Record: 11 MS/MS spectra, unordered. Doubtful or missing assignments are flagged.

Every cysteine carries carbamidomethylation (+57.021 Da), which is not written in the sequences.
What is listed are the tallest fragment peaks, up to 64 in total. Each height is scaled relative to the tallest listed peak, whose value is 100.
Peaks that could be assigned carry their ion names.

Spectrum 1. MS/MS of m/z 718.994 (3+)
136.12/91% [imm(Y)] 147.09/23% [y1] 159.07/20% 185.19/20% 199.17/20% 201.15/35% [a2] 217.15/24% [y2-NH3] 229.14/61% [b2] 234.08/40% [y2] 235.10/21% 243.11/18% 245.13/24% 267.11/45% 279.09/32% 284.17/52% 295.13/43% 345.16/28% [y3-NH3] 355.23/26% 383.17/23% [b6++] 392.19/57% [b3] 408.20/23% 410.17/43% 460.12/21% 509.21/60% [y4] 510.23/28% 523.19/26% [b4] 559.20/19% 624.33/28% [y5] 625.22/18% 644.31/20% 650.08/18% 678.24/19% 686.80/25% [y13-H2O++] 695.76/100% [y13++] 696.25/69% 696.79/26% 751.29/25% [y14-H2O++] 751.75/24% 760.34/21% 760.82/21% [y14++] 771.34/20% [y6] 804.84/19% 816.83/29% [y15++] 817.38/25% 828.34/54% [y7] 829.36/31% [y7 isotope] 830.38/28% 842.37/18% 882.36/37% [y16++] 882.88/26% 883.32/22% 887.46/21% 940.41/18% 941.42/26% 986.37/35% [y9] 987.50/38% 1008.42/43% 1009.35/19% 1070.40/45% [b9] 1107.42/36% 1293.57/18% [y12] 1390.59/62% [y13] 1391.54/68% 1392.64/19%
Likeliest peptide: IDYMIEPGEVGTGFDFQSK, carrying a sodium ion in place of a proton (+21.982 Da) at an undetermined site
Confidence in the match: fairly confident
Alternative assignments: none

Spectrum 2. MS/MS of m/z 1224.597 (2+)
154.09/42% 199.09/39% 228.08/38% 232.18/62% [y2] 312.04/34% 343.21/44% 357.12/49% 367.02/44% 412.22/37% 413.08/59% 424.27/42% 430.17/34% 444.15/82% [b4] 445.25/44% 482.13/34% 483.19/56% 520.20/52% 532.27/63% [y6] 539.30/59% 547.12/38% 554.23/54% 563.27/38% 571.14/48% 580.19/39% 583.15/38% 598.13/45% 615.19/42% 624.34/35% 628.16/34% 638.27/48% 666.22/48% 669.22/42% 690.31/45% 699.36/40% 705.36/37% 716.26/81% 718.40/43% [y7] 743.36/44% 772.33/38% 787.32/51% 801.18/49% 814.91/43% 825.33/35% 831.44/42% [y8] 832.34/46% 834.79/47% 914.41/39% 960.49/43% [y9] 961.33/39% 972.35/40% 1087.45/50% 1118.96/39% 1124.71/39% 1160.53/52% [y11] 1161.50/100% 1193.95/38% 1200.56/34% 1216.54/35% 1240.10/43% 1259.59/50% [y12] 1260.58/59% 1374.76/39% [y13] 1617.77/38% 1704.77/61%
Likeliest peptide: MLQADGQSLEDVSLELWSAAAGR isolated at M+1
Confidence in the match: fairly confident
Alternative assignments: none

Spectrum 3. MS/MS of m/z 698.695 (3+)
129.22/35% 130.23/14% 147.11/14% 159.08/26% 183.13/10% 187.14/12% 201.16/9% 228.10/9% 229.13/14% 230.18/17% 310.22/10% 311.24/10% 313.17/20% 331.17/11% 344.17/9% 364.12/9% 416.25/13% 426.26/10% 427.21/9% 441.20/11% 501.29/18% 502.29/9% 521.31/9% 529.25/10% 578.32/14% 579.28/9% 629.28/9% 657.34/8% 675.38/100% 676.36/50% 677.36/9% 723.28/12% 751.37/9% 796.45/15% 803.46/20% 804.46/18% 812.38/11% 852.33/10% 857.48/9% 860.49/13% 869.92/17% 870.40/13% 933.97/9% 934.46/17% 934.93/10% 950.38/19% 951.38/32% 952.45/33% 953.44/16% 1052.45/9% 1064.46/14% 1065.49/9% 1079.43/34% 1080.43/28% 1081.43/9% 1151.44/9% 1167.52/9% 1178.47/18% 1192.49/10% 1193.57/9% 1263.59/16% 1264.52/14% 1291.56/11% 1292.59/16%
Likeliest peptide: no peptide assigned

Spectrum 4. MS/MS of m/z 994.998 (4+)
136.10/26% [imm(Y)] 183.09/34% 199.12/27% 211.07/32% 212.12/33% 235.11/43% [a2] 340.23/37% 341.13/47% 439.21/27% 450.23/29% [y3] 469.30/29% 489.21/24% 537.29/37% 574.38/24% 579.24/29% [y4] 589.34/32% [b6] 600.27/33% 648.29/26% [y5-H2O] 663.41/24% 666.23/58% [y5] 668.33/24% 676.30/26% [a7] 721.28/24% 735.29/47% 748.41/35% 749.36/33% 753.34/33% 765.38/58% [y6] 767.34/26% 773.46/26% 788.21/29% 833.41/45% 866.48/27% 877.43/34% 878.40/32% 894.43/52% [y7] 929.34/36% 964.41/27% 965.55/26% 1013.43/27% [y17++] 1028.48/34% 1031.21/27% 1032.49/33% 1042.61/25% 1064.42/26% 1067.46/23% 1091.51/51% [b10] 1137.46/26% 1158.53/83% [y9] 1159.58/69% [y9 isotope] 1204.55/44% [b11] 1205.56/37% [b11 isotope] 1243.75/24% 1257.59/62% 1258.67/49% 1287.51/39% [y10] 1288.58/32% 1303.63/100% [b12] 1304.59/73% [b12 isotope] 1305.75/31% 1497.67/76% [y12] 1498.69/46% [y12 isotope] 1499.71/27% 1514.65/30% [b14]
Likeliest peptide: VYGGIVDSHYIVPNPPENVESVLPLEYTEVSEQFR isolated at M+1
Confidence in the match: fairly confident
Alternative assignments: none

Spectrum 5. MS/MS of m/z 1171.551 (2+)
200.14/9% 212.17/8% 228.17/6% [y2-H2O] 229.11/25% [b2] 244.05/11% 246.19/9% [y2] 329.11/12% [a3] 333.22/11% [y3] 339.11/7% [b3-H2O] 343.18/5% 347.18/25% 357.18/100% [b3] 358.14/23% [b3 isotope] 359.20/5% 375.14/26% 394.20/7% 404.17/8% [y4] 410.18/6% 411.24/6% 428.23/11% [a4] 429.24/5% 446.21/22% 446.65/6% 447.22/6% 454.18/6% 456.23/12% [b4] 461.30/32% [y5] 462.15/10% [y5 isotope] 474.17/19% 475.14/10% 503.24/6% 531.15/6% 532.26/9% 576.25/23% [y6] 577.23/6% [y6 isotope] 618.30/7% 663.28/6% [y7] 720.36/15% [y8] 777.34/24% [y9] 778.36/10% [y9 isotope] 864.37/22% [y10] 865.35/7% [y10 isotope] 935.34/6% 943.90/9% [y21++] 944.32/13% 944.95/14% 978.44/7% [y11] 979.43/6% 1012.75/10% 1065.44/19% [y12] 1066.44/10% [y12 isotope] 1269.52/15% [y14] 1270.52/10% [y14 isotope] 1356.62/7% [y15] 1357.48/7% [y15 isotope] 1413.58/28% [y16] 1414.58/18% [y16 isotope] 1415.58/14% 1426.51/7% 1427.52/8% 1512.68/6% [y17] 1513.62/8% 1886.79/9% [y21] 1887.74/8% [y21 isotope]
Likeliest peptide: LDQVPGGYVGSGFSNSGGSN[Deamidated]GASVK
Confidence in the match: confident
Alternative assignments: none

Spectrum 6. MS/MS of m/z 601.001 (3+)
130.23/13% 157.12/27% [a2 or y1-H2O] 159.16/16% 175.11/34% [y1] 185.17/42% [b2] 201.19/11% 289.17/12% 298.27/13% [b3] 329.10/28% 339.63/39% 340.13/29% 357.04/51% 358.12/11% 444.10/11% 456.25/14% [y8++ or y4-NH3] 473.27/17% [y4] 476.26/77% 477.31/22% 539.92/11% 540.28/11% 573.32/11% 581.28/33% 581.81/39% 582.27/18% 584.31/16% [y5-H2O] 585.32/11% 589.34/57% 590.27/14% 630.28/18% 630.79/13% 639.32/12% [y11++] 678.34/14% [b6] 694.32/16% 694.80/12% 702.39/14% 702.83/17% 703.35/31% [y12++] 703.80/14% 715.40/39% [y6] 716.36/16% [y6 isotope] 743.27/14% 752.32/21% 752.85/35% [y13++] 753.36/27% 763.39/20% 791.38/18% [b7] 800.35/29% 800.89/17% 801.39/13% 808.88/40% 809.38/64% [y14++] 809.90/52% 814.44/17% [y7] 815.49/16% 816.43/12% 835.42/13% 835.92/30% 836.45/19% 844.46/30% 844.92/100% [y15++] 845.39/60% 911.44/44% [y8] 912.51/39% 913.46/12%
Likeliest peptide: IALVQDLVPVLEQVAR with a calcium ion in place of two protons (+37.947 Da); the site is not settled
Confidence in the match: fairly confident
Alternative assignments: none

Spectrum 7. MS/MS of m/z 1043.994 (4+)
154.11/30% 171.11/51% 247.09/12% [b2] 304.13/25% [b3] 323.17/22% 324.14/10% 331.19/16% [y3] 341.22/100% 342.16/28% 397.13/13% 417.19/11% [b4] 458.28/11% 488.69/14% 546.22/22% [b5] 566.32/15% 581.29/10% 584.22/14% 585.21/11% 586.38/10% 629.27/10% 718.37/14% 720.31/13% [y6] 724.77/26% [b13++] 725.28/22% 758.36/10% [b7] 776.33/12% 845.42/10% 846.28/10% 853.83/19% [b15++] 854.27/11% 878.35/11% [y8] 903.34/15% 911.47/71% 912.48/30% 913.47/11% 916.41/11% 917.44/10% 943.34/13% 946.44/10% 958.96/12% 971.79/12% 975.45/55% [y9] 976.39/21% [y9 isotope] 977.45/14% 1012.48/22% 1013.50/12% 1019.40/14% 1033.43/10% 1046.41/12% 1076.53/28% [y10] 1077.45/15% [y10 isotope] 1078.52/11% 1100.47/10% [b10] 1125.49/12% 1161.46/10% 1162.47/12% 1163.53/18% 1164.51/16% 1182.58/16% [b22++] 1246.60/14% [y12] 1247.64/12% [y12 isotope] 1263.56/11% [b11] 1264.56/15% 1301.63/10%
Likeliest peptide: DMGIEDPDKVYNAEELASGETVLFAACGITPGTLM[Oxidation]EGVR isolated at M+1
Confidence in the match: fairly confident
Alternative assignments: none

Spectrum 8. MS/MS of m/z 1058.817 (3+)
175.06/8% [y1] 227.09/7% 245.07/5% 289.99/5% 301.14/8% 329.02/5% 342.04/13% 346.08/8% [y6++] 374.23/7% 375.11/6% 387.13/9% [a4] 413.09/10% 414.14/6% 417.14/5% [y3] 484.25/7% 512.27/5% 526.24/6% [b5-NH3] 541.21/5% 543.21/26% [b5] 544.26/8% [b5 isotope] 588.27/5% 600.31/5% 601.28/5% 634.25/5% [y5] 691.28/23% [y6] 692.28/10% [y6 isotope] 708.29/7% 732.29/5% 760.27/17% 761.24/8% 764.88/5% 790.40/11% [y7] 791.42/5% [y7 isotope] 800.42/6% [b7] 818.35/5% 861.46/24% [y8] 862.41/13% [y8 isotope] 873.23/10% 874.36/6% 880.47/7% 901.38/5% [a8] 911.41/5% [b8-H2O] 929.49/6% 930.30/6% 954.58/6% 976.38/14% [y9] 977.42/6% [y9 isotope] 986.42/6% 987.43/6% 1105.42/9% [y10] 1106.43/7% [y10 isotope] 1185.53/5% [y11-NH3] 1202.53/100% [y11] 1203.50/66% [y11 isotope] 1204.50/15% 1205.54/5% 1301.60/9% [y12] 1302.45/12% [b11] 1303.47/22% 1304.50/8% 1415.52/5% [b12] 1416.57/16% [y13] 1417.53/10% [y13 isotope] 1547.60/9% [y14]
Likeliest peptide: EIN[Deamidated]GQPCEPFELLVMDVPEDAVGGCIER
Confidence in the match: fairly confident
Alternative assignments: EINGQ[Deamidated]PCEPFELLVMDVPEDAVGGCIER (doubtful)

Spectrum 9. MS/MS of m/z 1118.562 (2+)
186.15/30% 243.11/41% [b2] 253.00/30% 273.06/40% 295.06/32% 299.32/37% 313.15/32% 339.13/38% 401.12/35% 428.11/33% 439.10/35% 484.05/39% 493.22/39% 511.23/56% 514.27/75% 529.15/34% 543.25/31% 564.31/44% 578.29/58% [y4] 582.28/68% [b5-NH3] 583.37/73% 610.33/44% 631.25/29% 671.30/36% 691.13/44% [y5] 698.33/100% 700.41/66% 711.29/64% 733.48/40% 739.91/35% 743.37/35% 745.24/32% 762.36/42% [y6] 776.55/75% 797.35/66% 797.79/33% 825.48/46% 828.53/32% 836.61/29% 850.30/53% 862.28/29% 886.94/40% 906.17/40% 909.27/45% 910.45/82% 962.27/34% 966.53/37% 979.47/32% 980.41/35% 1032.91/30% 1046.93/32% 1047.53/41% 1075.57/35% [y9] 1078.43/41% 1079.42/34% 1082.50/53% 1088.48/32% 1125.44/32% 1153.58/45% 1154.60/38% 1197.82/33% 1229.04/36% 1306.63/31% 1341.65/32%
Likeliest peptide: EIIENACSTAATIVAIQQM[Oxidation]R isolated at M+1
Confidence in the match: leaning
Alternative assignments: none

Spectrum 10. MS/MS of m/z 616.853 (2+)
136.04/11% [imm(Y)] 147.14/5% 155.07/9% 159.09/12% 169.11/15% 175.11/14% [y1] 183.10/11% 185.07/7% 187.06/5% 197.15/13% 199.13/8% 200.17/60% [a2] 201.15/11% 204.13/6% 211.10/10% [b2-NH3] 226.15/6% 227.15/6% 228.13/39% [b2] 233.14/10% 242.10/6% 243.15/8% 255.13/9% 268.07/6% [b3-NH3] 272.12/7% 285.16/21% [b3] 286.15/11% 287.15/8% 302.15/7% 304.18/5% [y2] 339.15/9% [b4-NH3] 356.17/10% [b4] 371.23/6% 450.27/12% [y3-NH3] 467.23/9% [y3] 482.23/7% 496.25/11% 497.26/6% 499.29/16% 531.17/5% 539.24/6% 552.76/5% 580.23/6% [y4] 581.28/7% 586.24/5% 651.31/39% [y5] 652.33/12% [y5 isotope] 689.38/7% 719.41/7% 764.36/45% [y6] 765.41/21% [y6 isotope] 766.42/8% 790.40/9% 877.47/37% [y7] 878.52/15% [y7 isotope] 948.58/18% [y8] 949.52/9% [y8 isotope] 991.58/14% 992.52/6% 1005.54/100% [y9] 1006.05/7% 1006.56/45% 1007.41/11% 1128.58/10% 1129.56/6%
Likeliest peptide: NLGALIALYER
Confidence in the match: confident
Alternative assignments: none

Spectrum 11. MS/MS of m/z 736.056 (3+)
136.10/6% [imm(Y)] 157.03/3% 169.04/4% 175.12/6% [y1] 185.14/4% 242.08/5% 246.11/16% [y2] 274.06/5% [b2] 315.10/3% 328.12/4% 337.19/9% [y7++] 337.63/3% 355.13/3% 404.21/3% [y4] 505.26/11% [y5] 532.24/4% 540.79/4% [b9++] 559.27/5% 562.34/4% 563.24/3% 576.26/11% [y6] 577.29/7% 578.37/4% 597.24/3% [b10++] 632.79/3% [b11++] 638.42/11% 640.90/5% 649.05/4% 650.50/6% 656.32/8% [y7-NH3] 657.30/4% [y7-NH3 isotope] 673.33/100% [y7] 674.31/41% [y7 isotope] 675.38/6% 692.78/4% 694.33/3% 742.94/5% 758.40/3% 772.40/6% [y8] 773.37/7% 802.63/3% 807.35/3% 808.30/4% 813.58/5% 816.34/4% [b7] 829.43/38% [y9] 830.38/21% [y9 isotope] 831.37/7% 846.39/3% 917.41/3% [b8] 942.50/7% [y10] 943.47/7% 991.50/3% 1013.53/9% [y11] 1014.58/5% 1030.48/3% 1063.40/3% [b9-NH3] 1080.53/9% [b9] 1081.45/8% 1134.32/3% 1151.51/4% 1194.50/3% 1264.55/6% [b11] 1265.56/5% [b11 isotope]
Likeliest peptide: CLN[Deamidated]GLKETYIALGVPATSAAR
Confidence in the match: fairly confident
Alternative assignments: none

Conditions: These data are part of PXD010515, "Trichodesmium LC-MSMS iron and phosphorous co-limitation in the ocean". Sampled organism(s): Trichodesmium erythraeum IMS101. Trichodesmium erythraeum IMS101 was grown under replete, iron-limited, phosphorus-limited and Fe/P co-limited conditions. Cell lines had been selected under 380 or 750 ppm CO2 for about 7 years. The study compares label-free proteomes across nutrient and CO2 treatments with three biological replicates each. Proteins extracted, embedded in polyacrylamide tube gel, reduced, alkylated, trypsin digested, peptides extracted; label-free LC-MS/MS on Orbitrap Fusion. Sample details: strain: IMS101. Digested with trypsin. Spectra were acquired on Orbitrap Fusion. Low-resolution MS/MS; allow 0.5 m/z on fragment masses.